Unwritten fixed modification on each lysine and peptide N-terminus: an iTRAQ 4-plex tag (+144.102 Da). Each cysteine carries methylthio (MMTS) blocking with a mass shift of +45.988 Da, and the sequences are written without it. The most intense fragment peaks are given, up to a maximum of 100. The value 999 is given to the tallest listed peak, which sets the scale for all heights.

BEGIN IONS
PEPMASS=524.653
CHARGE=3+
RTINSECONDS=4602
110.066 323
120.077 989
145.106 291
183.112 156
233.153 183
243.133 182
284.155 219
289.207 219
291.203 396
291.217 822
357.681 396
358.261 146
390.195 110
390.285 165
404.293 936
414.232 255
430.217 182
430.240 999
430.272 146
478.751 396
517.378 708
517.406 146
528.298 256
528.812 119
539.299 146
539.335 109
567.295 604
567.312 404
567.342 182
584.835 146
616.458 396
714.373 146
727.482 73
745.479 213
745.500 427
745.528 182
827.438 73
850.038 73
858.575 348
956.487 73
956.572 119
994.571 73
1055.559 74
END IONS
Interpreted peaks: [(243.133, "int LE"), (284.155, "b4 2+"), (291.217, "y1"), (404.293, "y2"), (414.232, "b6 2+"), (430.240, "b3"), (478.751, "b7 2+"), (517.378, "y3"), (567.295, "b4"), (584.835, "b9 2+"), (616.458, "y4"), (714.373, "b5"), (727.482, "y5-H2O"), (745.500, "y5"), (827.438, "b6"), (858.575, "y6"), (956.487, "b7"), (1055.559, "b8")]
Rank 1: IGDHFLEVLLK, probability 0.99
Monoisotopic mass: 1570.9326 Da; Share of listed intensity explained: 55%; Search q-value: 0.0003; Measured neutral mass: 1570.937 Da

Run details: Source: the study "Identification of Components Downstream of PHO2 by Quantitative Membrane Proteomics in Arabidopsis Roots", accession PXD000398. This sample is of Arabidopsis thaliana origin. Sample details: material: root; fraction: SCX fraction 48. Peptides were produced with trypsin as the protease. The instrument was TripleTOF 5600.